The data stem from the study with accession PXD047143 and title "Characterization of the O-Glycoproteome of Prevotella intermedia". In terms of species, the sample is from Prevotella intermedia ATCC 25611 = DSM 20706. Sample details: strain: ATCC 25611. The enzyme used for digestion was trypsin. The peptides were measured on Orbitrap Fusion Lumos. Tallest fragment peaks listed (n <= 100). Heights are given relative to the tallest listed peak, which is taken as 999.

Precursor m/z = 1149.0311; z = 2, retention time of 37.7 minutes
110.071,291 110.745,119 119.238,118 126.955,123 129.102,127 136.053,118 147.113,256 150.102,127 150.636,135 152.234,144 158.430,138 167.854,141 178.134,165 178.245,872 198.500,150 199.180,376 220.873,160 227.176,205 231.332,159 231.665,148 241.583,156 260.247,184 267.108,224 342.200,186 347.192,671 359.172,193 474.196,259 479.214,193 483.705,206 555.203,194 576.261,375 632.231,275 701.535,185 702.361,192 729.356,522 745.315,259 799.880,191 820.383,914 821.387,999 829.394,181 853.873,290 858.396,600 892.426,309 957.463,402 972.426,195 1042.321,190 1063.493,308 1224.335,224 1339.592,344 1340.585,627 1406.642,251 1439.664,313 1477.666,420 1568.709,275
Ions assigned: 147.113 = y1 | 821.387 = y7 | 892.426 = y8 | 1063.493 = y10 | 1340.585 = y13 | 1439.664 = y14 | 1568.709 = y15 | 227.176 = b2 | 729.356 = b6 | 858.396 = b7 | 957.463 = b8 | 129.102 = y1-H2O | 199.180 = a2 | 479.214 = internal-ISDY | 110.071 = immonium H
Best hit: LISDYHEVGGYGNAP(ox)FNNGEK
How sure: 0.35